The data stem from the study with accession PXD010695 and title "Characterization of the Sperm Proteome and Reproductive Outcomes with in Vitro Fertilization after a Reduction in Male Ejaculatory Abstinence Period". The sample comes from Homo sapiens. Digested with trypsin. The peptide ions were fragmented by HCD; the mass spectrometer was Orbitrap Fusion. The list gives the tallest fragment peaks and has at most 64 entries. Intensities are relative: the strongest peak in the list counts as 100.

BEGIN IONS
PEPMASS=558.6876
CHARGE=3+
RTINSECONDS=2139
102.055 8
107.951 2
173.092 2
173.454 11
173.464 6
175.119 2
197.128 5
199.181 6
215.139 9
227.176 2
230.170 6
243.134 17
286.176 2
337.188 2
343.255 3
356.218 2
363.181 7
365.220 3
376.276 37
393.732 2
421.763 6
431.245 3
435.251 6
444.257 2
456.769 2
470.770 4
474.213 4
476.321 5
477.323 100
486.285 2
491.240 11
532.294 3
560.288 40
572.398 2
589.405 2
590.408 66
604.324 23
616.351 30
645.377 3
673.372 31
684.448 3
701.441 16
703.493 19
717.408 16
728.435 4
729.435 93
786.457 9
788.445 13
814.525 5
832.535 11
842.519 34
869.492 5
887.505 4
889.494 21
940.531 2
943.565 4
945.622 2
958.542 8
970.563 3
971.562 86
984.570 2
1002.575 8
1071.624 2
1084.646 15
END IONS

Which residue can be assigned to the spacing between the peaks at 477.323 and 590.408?
Gap: 113.085 | Match: leucine or isoleucine (L/I) | Residue mass: 113.084

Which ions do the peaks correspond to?
376.276 y1+, 477.323 y2+, 590.408 y3+, 703.493 y4+, 832.535 y5+, 945.622 y6+, 343.255 b1+, 616.351 b4+, 729.435 b5+, 842.519 b6+, 971.562 b7+, 1084.646 b8+, 572.398 y3-H2O+, 814.525 y5-H2O+, 701.441 a5+, 943.565 a7+, 197.128 internal IT-H2O, 199.181 internal IL-CO, 215.139 internal IT, 227.176 internal IL, 243.134 internal LE, 356.218 internal ILE, 102.055 imm. E, 230.170 whole tag

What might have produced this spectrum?
(tmt)-LTDGILEIITK(tmt)
P(correct): 99%
Not ruled out: nothing close